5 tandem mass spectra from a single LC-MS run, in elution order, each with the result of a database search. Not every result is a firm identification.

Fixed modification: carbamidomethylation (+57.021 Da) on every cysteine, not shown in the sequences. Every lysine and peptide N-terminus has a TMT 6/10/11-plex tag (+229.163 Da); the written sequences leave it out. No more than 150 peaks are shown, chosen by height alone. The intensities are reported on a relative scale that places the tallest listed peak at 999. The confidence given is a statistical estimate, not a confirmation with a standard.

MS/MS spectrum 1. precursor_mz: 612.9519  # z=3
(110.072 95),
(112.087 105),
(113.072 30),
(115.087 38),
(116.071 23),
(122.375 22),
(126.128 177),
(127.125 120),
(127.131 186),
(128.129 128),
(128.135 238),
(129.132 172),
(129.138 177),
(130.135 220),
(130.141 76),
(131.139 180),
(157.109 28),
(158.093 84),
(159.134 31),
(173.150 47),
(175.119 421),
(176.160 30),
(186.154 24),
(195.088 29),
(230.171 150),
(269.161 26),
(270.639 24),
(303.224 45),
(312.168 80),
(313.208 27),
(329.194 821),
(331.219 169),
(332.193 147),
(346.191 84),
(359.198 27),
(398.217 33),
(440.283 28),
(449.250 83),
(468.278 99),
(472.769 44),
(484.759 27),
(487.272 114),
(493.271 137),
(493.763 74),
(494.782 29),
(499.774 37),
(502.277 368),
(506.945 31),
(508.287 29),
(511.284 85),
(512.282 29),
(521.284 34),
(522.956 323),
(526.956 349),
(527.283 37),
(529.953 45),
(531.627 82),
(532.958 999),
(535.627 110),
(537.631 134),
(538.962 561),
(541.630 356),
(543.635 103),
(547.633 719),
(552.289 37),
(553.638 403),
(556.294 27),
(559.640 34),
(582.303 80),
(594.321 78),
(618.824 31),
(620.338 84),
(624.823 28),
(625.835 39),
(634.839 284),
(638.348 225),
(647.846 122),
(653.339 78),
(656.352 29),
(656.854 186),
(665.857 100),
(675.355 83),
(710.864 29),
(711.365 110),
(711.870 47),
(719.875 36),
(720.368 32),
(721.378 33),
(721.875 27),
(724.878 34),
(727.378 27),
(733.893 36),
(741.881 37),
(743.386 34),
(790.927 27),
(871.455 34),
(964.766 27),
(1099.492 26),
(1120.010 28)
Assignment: THT(ph)SPPRAPSS(ph)PGR, probability 0.55 / THTS(ph)PPRAPSS(ph)PGR, probability 0.40
Annotation, taking the likeliest candidate: 110.072 [imm(H)] | 112.087 [imm(R-NH3)] | 126.128 [tag reporter] | 127.125 [tag reporter] | 127.131 [tag reporter] | 128.129 [tag reporter] | 128.135 [tag reporter] | 129.132 [tag reporter] | 129.138 [tag reporter] | 130.135 [tag reporter] | 130.141 [tag reporter] | 131.139 [tag reporter] | 157.109 [y1-H2O] | 158.093 [y1-NH3] | 175.119 [y1] | 230.171 [whole tag] | 303.224 [a1] | 312.168 [y3-NH3] | 329.194 [y3] | 331.219 [b1] | 398.217 [y4-H3PO4] | 440.283 [a2] | 468.278 [b2] | 494.782 [b7-H3PO4^2] | 502.277 [y10-H3PO4^2] | 582.303 [y6-H3PO4] | 638.348 [b4-H3PO4] | 653.339 [y7-H3PO4]

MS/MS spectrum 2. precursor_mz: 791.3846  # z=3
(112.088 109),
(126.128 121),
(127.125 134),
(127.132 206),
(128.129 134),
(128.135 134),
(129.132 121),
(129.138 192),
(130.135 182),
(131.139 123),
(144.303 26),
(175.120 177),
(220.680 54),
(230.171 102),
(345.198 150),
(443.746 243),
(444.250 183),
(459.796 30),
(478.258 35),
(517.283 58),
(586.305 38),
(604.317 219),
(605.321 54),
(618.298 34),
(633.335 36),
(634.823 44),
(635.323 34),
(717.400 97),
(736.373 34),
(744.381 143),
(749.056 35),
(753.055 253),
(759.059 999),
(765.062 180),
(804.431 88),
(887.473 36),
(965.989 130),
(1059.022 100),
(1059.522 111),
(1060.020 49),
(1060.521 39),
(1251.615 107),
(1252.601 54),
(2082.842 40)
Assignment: DTASLSTTPSES(ph)PRAQATSR, probability 0.95
Annotation: 112.088 [imm(R-NH3)] | 126.128 [tag reporter] | 127.125 [tag reporter] | 127.132 [tag reporter] | 128.129 [tag reporter] | 128.135 [tag reporter] | 129.132 [tag reporter] | 129.138 [tag reporter] | 130.135 [tag reporter] | 131.139 [tag reporter] | 175.120 [y1] | 230.171 [whole tag] | 345.198 [b1] | 443.746 [y8^2] | 444.250 [y8^2 M+1] | 478.258 [y9-H3PO4^2] | 517.283 [b3] | 586.305 [b4-H2O] | 604.317 [b4] | 605.321 [b4 M+1] | 633.335 [y6] | 634.823 [y12-H3PO4^2] | 635.323 [y12-H3PO4^2 M+1] | 717.400 [b5] | 804.431 [b6] | 887.473 [b7-H2O]

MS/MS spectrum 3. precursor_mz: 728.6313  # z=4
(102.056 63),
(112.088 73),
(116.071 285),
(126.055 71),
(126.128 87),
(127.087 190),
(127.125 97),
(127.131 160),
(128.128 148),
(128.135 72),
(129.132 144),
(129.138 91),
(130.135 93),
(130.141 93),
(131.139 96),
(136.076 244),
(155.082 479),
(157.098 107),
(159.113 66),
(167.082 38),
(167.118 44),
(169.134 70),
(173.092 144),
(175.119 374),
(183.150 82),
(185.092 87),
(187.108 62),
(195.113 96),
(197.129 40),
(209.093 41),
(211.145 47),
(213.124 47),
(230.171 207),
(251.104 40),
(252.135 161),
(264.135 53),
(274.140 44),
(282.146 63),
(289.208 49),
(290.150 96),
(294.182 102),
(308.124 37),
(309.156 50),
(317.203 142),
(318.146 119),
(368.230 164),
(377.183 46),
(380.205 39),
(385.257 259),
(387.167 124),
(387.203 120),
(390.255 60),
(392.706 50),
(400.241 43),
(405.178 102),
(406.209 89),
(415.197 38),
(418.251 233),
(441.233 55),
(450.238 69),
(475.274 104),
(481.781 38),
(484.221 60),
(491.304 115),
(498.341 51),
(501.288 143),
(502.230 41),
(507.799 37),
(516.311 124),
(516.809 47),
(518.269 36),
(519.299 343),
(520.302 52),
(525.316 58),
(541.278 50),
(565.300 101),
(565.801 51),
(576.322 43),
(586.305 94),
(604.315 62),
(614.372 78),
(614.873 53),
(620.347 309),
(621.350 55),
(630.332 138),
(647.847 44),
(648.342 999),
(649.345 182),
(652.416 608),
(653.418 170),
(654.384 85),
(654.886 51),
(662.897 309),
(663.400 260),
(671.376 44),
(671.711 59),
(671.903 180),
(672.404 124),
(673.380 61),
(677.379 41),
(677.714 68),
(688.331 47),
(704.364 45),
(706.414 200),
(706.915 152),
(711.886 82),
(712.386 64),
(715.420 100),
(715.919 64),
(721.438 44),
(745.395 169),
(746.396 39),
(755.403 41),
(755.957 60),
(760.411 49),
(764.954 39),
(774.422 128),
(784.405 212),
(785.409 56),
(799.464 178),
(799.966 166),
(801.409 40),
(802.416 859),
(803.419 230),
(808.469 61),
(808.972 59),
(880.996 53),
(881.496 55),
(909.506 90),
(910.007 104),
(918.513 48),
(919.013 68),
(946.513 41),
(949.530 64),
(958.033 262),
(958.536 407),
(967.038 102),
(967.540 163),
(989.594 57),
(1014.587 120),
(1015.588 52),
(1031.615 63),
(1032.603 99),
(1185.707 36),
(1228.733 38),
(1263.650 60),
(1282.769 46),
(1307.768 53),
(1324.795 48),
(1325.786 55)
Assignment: STTEPGPPGYSVSPPVPGRS(ph)PGLPIR, probability 0.99
Annotation: 102.056 [imm(E)] | 112.088 [imm(R-NH3)] | 126.128 [tag reporter] | 127.087 [PG-CO internal] | 127.125 [tag reporter] | 127.131 [tag reporter] | 128.128 [tag reporter] | 128.135 [tag reporter] | 129.132 [tag reporter] | 129.138 [tag reporter] | 130.135 [tag reporter] | 130.141 [tag reporter] | 131.139 [tag reporter] | 136.076 [imm(Y)] | 155.082 [PG internal] | 157.098 [SP-CO internal] | 159.113 [SV-CO internal] | 167.082 [SP-H2O internal] | 167.118 [PP-CO internal] | 169.134 [PV-CO internal] | 175.119 [y1] | 183.150 [LP-CO internal] | 185.092 [SP internal] | 187.108 [SV internal] | 195.113 [PP internal] | 197.129 [PV internal] | 211.145 [LP internal] | 230.171 [whole tag] | 251.104 [YS internal] | 252.135 [PGP internal] | 264.135 [SPP-H2O internal] | 274.140 [SVS internal] | 282.146 [SPP internal] | 289.208 [a1] | 294.182 [PPV internal] | 308.124 [GYS internal] | 309.156 [GPPG internal] | 317.203 [b1] | 318.146 [PGY internal] | 368.230 [y3-NH3] | 385.257 [y3] | 390.255 [a2] | 400.241 [b2-H2O] | 405.178 [PGYS internal] | 406.209 [PGPPG internal] | 415.197 [PPGY internal] | 418.251 [b2] | 491.304 [a3] | 498.341 [y4] | 501.288 [b3-H2O] | 502.230 [PPGYS internal] | 516.311 [y10-H3PO4^2] | 516.809 [y10-H3PO4^2 M+1] | 519.299 [b3] | 520.302 [b3 M+1] | 565.300 [y10^2] | 565.801 [y10^2 M+1] | 614.372 [y12-H3PO4^2] | 614.873 [y12-H3PO4^2 M+1] | 620.347 [a4] | 621.350 [a4 M+1] | 630.332 [b4-H2O] | 648.342 [b4] | 649.345 [b4 M+1] | 652.416 [y6] | 653.418 [y6 M+1] | 662.897 [y13-H3PO4^2] | 663.400 [y13-H3PO4^2 M+1] | 706.414 [y14-H3PO4^2] | 706.915 [y14-H3PO4^2 M+1] | 711.886 [y13^2] | 712.386 [y13^2 M+1] | 721.438 [y7-H3PO4] | 745.395 [b5] | 746.396 [b5 M+1] | 755.403 [y14^2] | 774.422 [a6] | 784.405 [b6-H2O] | 785.409 [b6-H2O M+1] | 799.464 [y16-H3PO4^2] | 799.966 [y16-H3PO4^2 M+1] | 801.409 [y7-H2O] | 802.416 [b6] | 803.419 [b6 M+1] | 880.996 [y17-H3PO4^2] | 881.496 [y17-H3PO4^2 M+1] | 909.506 [y18-H3PO4^2] | 910.007 [y18-H3PO4^2 M+1] | 958.033 [y19-H3PO4^2] | 958.536 [y19-H3PO4^2 M+1] | 1031.615 [y10-H3PO4] | 1324.795 [y13-H3PO4]

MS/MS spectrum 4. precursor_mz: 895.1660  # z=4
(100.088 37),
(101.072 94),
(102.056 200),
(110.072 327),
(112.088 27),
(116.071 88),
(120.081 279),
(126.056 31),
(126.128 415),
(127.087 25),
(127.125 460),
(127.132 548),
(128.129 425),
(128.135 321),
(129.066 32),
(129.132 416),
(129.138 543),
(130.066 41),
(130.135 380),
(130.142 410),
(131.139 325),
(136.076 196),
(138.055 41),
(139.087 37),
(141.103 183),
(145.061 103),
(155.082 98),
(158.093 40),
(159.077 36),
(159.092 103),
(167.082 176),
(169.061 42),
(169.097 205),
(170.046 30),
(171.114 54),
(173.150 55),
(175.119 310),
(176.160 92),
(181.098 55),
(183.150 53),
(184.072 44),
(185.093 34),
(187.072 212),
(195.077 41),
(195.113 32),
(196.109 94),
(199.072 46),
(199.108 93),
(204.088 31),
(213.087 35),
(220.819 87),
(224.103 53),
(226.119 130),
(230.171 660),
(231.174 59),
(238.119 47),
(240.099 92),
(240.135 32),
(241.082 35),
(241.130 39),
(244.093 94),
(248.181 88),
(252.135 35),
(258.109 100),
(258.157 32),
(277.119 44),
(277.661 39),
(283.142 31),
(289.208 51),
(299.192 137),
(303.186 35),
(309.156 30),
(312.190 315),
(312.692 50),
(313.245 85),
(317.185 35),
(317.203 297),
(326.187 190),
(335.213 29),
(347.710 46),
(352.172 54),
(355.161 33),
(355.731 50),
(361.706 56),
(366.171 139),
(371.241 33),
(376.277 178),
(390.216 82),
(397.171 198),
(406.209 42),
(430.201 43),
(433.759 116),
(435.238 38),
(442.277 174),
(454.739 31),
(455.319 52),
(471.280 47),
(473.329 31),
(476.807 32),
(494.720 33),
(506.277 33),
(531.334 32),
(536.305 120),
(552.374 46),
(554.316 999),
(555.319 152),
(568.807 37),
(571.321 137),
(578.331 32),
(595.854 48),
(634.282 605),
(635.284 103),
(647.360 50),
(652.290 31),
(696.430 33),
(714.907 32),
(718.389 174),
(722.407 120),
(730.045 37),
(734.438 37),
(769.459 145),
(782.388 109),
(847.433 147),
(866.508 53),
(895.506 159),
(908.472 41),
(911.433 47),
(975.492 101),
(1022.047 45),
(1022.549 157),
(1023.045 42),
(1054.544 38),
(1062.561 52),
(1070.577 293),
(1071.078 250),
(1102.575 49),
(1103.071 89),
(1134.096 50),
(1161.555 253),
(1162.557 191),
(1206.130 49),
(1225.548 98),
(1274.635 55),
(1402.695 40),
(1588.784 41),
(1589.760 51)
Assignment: SPGT(ph)PAGEGSGS(ph)PPKWQIGEQEFEALM(ox)R, probability 0.35 / S(ph)PGTPAGEGSGS(ph)PPKWQIGEQEFEALM(ox)R, probability 0.30 / SPGT(ph)PAGEGS(ph)GSPPKWQIGEQEFEALM(ox)R, probability 0.10 / S(ph)PGTPAGEGS(ph)GSPPKWQIGEQEFEALM(ox)R, probability 0.10
Annotation, taking the likeliest candidate: 101.072 [imm(Q)] | 102.056 [imm(E)] | 112.088 [imm(R-NH3)] | 120.081 [imm(F)] | 126.128 [tag reporter] | 127.125 [tag reporter] | 127.132 [tag reporter] | 128.129 [tag reporter] | 128.135 [tag reporter] | 129.132 [tag reporter] | 129.138 [tag reporter] | 130.135 [tag reporter] | 130.142 [tag reporter] | 131.139 [tag reporter] | 158.093 [y1-NH3] | 159.092 [imm(W)] | 175.119 [y1] | 226.119 [PAG internal] | 230.171 [whole tag] | 231.174 [whole tag M+1] | 240.099 [AGE-H2O internal] | 244.093 [GEG internal] | 258.109 [AGE internal] | 258.157 [y2-CH4SO] | 289.208 [a1] | 309.156 [y5-H2O^2] | 317.203 [b1] | 355.161 [PAGE internal] | 371.241 [y3-CH4SO] | 435.238 [y3] | 442.277 [y4-CH4SO] | 471.280 [b3] | 506.277 [y4] | 552.374 [PPK internal] | 554.316 [b4-H3PO4] | 555.319 [b4-H3PO4 M+1] | 571.321 [y5-CH4SO] | 634.282 [b4-H2O] | 635.284 [b4-H2O M+1] | 652.290 [b4] | 718.389 [y6-CH4SO] | 722.407 [b6-H3PO4] | 769.459 [PKWQ internal] | 782.388 [y6] | 847.433 [y7-CH4SO] | 866.508 [PPKWQ internal] | 908.472 [b8-H3PO4] | 911.433 [y7] | 975.492 [y8-CH4SO] | 1070.577 [y16-CH4SO^2] | 1071.078 [y16-CH4SO^2 M+1] | 1102.575 [y16^2] | 1103.071 [y16^2 M+1] | 1161.555 [y10-CH4SO] | 1162.557 [y10-CH4SO M+1] | 1225.548 [y10] | 1274.635 [y11-CH4SO] | 1402.695 [y12-CH4SO] | 1588.784 [y13-CH4SO]

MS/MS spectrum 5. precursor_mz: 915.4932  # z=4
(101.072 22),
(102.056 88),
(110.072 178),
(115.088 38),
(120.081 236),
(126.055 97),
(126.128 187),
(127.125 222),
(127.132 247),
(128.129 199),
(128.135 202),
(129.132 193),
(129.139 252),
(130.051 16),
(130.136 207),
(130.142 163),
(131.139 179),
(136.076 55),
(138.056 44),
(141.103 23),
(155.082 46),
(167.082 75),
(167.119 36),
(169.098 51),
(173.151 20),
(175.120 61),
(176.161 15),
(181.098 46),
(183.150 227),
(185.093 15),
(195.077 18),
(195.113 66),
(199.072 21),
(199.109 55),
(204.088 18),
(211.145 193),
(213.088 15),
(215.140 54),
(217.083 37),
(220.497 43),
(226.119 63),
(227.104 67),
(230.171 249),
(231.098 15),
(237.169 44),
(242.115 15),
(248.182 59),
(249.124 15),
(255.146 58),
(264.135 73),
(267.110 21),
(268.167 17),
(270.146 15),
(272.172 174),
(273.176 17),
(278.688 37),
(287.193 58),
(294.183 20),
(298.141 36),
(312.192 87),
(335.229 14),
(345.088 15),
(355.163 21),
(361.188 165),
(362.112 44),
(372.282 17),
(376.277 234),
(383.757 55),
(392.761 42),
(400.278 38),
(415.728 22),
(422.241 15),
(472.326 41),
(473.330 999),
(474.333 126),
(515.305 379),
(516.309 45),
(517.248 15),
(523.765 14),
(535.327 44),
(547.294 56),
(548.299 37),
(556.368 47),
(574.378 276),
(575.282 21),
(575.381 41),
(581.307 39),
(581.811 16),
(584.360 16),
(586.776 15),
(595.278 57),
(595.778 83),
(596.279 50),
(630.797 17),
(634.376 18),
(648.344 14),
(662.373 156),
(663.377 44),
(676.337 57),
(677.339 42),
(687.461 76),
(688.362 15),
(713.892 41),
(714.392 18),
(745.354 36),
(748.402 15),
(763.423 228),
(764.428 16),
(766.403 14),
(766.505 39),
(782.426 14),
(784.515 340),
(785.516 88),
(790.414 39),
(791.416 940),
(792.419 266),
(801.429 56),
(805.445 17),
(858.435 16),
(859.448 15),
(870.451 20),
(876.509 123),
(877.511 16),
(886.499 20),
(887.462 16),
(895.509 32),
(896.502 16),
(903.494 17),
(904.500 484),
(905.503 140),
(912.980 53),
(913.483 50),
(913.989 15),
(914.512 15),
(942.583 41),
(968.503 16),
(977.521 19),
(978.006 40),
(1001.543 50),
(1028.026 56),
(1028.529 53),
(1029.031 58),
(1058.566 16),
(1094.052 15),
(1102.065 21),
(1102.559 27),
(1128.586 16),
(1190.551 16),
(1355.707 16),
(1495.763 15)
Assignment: GLDFEIPPPS(ph)PPLNLHELSGPAEGTPLTPK, probability 0.60 / GLDFEIPPPSPPLNLHELS(ph)GPAEGTPLTPK, probability 0.25 / none of these, probability 0.15
Annotation, taking the likeliest candidate: 102.056 [imm(E)] | 110.072 [imm(H)] | 120.081 [imm(F)] | 126.128 [tag reporter] | 127.125 [tag reporter] | 127.132 [tag reporter] | 128.129 [tag reporter] | 128.135 [tag reporter] | 129.132 [tag reporter] | 129.139 [tag reporter] | 130.136 [tag reporter] | 130.142 [tag reporter] | 131.139 [tag reporter] | 141.103 [PA-CO internal] | 155.082 [GP internal] | 167.119 [PP-CO internal] | 169.098 [PA internal] | 181.098 [TP-H2O internal] | 183.150 [IP-CO internal] | 195.113 [PP internal] | 199.109 [TP internal] | 211.145 [IP internal] | 215.140 [LT internal] | 226.119 [GPA internal] | 230.171 [whole tag] | 237.169 [y2^2] | 242.115 [SGP internal] | 267.110 [HE internal] | 278.688 [y3-H2O^2] | 287.193 [b1] | 294.183 [TPL-H2O internal] | 298.141 [PAE internal] | 312.192 [TPL internal] | 335.229 [y4-H2O^2] | 355.163 [GPAE internal] | 362.112 [PPS(ph) internal] | 372.282 [a2] | 376.277 [y1] | 383.757 [y5-H2O^2] | 392.761 [y5^2] | 400.278 [b2] | 422.241 [PPLN internal] | 473.330 [y2] | 474.333 [y2 M+1] | 515.305 [b3] | 516.309 [b3 M+1] | 535.327 [PPLNL internal] | 556.368 [y3-H2O] | 574.378 [y3] | 575.381 [y3 M+1] | 634.376 [a4] | 662.373 [b4] | 663.377 [b4 M+1] | 687.461 [y4] | 763.423 [a5] | 764.428 [a5 M+1] | 766.505 [y5-H2O] | 784.515 [y5] | 785.516 [y5 M+1] | 791.416 [b5] | 792.419 [b5 M+1] | 876.509 [a6] | 877.511 [a6 M+1] | 904.500 [b6] | 905.503 [b6 M+1] | 942.583 [y7]

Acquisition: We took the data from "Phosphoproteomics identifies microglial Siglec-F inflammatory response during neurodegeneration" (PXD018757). The analysed material came from Mus musculus. Experimental condition: method: TMT labelled, phosphopeptide enrichment, LC-MS/MS. The peptides result from digestion with trypsin. Fragmentation: HCD.